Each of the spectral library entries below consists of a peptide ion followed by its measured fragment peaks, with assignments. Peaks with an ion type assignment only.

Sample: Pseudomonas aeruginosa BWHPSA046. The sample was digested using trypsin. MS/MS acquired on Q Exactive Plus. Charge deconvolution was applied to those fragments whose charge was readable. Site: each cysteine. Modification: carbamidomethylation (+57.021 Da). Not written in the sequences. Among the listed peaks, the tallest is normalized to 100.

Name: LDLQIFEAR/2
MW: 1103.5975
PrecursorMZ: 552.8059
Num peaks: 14
84.045 4 imm(E-18)
86.097 100 imm(L/I)
101.072 10 imm(Q)
120.081 7 imm(F)
175.120 15 y1
201.123 10 a2
229.119 18 b2
242.150 16 internal LQ
246.156 9 y2
522.266 24 y4
635.351 44 y5
763.406 21 y6
876.494 11 y7
991.522 10 y8
ID confidence: 0.99